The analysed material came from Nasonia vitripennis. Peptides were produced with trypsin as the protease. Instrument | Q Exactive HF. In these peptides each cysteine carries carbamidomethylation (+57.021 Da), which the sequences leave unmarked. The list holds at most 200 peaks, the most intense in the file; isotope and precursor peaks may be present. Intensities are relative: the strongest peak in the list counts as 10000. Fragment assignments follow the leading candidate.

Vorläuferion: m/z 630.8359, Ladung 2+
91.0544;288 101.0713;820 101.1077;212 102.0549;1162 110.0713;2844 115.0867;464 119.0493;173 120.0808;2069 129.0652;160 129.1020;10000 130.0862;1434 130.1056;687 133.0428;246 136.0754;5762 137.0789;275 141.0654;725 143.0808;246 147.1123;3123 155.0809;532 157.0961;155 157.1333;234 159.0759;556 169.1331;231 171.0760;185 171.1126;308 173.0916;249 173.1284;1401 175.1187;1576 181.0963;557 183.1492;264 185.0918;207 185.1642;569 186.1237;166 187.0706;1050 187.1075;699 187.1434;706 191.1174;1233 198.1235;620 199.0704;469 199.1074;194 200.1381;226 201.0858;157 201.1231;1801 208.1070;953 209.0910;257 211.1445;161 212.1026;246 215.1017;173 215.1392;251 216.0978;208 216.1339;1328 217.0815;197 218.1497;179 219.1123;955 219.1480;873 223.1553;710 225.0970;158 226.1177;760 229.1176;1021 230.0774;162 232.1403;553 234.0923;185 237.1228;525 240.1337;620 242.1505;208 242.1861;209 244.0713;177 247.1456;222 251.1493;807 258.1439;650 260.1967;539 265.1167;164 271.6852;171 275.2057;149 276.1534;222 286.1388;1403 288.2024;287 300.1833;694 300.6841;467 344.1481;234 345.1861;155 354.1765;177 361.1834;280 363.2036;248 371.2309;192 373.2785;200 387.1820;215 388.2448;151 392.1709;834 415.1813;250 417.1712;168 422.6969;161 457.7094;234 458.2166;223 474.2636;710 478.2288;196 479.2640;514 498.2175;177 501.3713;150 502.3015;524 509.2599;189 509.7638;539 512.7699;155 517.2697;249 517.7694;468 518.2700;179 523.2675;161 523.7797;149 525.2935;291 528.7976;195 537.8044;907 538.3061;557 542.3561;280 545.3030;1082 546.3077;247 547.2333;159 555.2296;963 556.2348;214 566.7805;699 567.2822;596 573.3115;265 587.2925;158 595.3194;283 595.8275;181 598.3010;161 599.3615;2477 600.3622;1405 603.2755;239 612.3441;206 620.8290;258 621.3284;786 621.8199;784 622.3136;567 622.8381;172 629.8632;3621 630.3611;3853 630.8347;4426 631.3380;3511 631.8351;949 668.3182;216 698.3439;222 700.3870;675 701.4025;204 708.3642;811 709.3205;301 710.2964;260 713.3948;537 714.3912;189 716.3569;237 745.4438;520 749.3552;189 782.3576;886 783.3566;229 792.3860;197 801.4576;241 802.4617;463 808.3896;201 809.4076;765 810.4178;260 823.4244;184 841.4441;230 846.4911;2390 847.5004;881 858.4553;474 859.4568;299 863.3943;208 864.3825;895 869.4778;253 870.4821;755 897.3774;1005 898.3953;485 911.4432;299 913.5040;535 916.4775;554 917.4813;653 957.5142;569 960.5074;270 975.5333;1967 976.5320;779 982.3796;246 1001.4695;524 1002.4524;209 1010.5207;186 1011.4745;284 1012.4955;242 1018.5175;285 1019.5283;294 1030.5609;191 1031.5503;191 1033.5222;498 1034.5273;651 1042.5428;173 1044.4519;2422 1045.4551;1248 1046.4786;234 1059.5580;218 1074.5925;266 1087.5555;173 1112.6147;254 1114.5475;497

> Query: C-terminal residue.
Lysine, i.e. K.

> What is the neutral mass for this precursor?
1259.657 Da, found by subtracting 1.00728 from the m/z and multiplying the difference by 2.

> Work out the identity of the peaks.
101.1077 -> immonium K, 102.0549 -> immonium E, 129.1020 -> y1-H2O, 130.0862 -> y1-NH3, 130.1056 -> y1-H2O M+1, 147.1123 -> y1, 159.0759 -> a2, 187.0706 -> b2, 242.1861 -> y2-H2O, 258.1439 -> a3, 260.1967 -> y2, 286.1388 -> b3, 373.2785 -> y3, 415.1813 -> b4, 479.2640 -> y8-H2O^2+, 498.2175 -> b5-H2O, 501.3713 -> y4, 528.7976 -> y9-H2O^2+, 537.8044 -> y9^2+, 538.3061 -> y9^2+ M+1, 595.3194 -> y10^2+, 630.8347 -> parent^2+, 631.3380 -> parent^2+ M+1, 631.8351 -> parent^2+ M+2, 745.4438 -> y6, 846.4911 -> y7, 847.5004 -> y7 M+1, 957.5142 -> y8-H2O, 975.5333 -> y8, 976.5320 -> y8 M+1, 1001.4695 -> b9, 1074.5925 -> y9

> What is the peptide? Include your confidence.
ADVETDEKLLK (high, 99%)

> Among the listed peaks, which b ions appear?
b2, b3, b4 and b9.

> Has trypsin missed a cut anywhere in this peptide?
Missed after K8; count 1.

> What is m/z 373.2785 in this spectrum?
m/z 373.2785 is labelled y3, which refers to the last 3 residues (LLK), charge 1+.